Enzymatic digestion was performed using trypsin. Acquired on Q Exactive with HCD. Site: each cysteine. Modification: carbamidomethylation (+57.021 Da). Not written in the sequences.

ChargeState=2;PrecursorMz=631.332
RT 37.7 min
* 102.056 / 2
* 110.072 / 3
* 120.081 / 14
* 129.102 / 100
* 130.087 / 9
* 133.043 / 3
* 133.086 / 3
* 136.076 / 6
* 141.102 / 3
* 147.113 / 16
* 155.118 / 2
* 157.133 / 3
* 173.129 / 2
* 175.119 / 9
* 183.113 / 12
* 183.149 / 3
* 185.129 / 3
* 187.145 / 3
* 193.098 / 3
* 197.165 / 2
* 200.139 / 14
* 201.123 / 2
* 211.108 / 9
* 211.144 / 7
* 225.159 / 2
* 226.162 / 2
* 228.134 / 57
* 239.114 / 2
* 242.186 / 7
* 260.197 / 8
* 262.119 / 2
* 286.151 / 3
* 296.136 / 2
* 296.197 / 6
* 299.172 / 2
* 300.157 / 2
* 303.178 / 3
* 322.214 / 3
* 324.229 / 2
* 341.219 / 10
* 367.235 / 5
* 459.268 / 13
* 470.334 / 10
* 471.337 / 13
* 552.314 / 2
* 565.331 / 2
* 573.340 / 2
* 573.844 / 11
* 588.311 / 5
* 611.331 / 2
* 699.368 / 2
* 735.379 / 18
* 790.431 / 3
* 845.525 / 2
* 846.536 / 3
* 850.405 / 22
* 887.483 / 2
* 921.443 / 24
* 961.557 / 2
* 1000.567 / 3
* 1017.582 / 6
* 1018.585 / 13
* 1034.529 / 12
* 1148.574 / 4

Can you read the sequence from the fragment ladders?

The neutral mass calculated from the precursor m/z 631.332 and charge 2+ is 1260.649 Da.

y series, C-terminal residue first, counted from water plus a proton (19.018):
y1 175.119: +156.101 = R
y2 303.178: +128.059 = Q
y? 459.268: +156.090 = perhaps R, or G + V (order unknown)
y? 588.311: +129.043 = E
y? 735.379: +147.068 = F
y? 850.405: +115.026 = D
y? 921.443: +71.038 = A
y? 1034.529: +113.086 = L/I
y? 1148.574: +114.045 = N
Last y -> MH+ (whole peptide): 113.08 = L/I

b ions read from the N-terminal end; the starting point is a proton (1.007):
b2 228.134: +227.127 = perhaps A + R, or L/I + N, or Q + V (order unknown)
b3 341.219: +113.085 = L/I

These singly charged ions give only part of the sequence: LNLADFE[156.090 Da]QR. L is written for L/I.

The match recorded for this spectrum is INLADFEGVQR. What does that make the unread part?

GV accounts for the 156.090 gap (calc. 156.090).
Total: 1260.646 Da calculated, 1260.649 Da from the precursor.

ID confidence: secure
Annotation: 102.056 -> imm. E; 120.081 -> imm. F; 157.133 -> LA-CO internal; 175.119 -> y1+; 185.129 -> LA internal; 200.139 -> a2+; 211.108 -> b2-NH3+; 228.134 -> b2+; 286.151 -> y2-NH3+; 299.172 -> NLA internal; 300.157 -> LAD internal; 303.178 -> y2+; 341.219 -> b3+; 459.268 -> y4+; 588.311 -> y5+; 735.379 -> y6+; 850.405 -> y7+; 921.443 -> y8+; 1034.529 -> y9+; 1148.574 -> y10+